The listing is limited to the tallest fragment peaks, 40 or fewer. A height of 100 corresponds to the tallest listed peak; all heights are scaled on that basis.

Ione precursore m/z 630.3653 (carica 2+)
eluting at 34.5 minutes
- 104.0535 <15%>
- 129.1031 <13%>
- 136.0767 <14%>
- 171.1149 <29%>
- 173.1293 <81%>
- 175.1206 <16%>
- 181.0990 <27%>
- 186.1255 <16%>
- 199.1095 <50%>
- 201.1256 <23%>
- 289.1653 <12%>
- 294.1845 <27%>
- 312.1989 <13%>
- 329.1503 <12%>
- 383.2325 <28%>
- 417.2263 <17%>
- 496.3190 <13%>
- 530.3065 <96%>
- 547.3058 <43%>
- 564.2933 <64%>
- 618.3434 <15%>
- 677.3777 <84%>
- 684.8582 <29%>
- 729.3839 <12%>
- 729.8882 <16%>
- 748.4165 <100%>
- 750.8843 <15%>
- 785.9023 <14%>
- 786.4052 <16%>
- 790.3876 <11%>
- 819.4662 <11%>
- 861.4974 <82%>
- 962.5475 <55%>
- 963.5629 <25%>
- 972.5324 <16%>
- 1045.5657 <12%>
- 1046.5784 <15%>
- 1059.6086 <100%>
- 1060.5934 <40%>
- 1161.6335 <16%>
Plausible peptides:
1. SIPTLALFQGGR 99%
Formula: C57H94N16O16
Theoretical neutral mass: 1258.7034 Da
Matched intensity: 68%
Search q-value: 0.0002
From protein: Thioredoxin (C3Y92_06075, A0A4P6HI54)
Protein positions: 111-122
Fragment ions: 171.11 int PT-CO, 173.13 a(2), 175.12 y(1), 181.10 int PT-H2O, 199.11 int PT, 201.13 b(2), 289.17 y(3), 383.23 int PTLA, 417.23 y(4), 496.32 int PTLAL, 530.31 y(10) 2+, 564.29 y(5), 677.38 y(6), 748.42 y(7), 861.50 y(8), 962.55 y(9), 1059.61 y(10)

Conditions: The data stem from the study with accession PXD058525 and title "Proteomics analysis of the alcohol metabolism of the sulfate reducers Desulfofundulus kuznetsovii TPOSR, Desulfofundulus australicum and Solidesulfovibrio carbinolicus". Conditions of this sample: material: cells; genotype: wild type; treatment: electron donor: ethanol; dose: 20 mM; medium: sulfate basal medium with cobalt and vitamin B12; time: mid-exponential phase. Proteins were proteolysed with trypsin. Which instrument and fragmentation? Orbitrap Exploris 480 and HCD.